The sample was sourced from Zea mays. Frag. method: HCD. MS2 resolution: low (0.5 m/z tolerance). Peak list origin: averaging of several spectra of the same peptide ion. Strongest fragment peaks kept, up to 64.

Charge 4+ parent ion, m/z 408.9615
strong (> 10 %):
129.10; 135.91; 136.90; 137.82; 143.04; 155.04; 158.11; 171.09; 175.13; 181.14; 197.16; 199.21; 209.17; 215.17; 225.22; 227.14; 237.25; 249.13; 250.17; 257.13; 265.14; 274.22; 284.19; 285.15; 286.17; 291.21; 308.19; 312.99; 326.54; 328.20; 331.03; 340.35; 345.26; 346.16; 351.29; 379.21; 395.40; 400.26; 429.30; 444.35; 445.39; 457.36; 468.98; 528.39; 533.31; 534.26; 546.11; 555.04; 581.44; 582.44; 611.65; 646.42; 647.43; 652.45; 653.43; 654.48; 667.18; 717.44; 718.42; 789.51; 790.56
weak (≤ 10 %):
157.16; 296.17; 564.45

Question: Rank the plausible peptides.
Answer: GAGPELGDFHAHVAVR (prob. 0.99)

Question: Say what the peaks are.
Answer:
129.10 b2
157.16 y1-H2O
158.11 a3 or y1-NH3
175.13 y1
265.14 b4-H2O
274.22 y2
328.20 y3-NH3
340.35 b8-H2O++
345.26 y3
395.40 y7++
444.35 y4
445.39 y4 iso1
468.98 y8++
555.04 y10++
581.44 y5
611.65 y11++
652.45 y6
653.43 y6 iso1
789.51 y7
790.56 y7 iso1

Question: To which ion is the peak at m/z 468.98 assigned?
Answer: For m/z 468.98, the assignment is y8++: the last 8 residues (FHAHVAVR), charge 2+.

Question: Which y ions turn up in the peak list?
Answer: y1, y2, y3, y4, y5, y6, y7, y8, y10 and y11.

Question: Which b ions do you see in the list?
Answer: b2.